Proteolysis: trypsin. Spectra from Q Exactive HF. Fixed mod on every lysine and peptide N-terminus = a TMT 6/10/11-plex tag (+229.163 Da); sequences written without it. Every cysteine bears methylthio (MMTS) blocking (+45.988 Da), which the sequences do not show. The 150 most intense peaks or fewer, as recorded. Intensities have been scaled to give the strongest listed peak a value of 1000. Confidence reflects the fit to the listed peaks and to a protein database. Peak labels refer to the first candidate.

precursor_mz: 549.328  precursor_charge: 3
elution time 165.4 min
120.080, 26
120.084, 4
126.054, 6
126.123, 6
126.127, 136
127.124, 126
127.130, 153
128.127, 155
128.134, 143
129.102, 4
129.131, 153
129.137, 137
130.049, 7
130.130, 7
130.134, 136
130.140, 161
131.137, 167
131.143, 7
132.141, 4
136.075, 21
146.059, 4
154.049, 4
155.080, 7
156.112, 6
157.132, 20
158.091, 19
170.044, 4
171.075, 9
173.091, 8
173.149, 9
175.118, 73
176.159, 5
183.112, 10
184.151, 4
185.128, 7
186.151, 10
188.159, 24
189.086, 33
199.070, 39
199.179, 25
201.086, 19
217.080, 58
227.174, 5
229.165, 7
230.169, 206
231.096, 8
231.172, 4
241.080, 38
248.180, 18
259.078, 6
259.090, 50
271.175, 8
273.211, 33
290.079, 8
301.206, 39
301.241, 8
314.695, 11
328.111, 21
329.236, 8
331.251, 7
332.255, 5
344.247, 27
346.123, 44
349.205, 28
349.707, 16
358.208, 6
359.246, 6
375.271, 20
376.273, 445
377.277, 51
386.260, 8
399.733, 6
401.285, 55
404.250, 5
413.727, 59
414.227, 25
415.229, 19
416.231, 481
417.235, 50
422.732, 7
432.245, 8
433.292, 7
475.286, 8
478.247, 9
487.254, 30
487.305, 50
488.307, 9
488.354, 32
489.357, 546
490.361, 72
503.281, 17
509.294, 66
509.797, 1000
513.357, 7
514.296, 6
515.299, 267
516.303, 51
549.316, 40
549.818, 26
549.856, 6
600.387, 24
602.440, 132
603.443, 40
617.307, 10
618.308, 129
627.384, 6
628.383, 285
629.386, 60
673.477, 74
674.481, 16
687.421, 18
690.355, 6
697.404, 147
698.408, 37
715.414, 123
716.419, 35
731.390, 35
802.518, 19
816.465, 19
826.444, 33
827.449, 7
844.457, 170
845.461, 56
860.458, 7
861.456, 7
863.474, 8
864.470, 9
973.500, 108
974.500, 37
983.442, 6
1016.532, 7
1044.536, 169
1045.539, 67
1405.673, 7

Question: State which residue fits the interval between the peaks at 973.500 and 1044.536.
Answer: The residue matching the gap of 71.036 is alanine (A), residue mass 71.037.

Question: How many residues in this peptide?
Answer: 11 residues.

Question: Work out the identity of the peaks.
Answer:
m/z 376.273: y1 +K
m/z 489.357: y2 +L
m/z 602.440: y3 +I
m/z 673.477: y4 +A
m/z 802.518: y5 +E
m/z 509.797: y7++ +SE
m/z 301.206: b1 +A
m/z 416.231: b2 +D
m/z 515.299: b3 +V
m/z 628.383: b4 +L
m/z 715.414: b5 +S
m/z 844.457: b6 +E
m/z 973.500: b7 +E
m/z 1044.536: b8 +A
m/z 359.246: y1-NH3
m/z 697.404: b5-H2O
m/z 826.444: b6-H2O
m/z 273.211: a1
m/z 487.305: a3
m/z 600.387: a4
m/z 687.421: a5
m/z 816.465: a6
m/z 157.132: internal AI-CO
m/z 173.091: internal EA-CO
m/z 185.128: internal AI
m/z 189.086: internal SE-CO
m/z 199.070: internal SE-H2O
m/z 199.179: internal IL-CO
m/z 201.086: internal EA
m/z 217.080: internal SE
m/z 227.174: internal IL
m/z 231.096: internal EE-CO
m/z 241.080: internal EE-H2O
m/z 259.090: internal EE
m/z 328.111: internal SEE-H2O
m/z 346.123: internal SEE
m/z 230.169: cleaved tag
m/z 126.123: reporter ion
m/z 126.127: reporter ion
m/z 127.124: reporter ion
m/z 127.130: reporter ion
m/z 128.127: reporter ion
m/z 128.134: reporter ion
m/z 129.131: reporter ion
m/z 129.137: reporter ion
m/z 130.130: reporter ion
m/z 130.134: reporter ion
m/z 130.140: reporter ion
m/z 131.137: reporter ion
m/z 131.143: reporter ion
m/z 132.141: reporter ion M+1
m/z 231.172: cleaved tag M+1
m/z 377.277: y1 M+1
m/z 417.235: b2 M+1
m/z 488.307: a3 M+1
m/z 490.361: y2 M+1
m/z 516.303: b3 M+1
m/z 603.443: y3 M+1
m/z 629.386: b4 M+1
m/z 674.481: y4 M+1
m/z 698.408: b5-H2O M+1
m/z 716.419: b5 M+1
m/z 827.449: b6-H2O M+1
m/z 845.461: b6 M+1
m/z 974.500: b7 M+1
m/z 1045.539: b8 M+1

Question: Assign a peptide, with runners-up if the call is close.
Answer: ADVLSEEAILK
Reliability: 99%

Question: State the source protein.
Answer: eIF5-mimic protein 1 (Bzw2, Q91VK1, Mus musculus), residues 370 to 380; it is shared, with other genes numbering 1.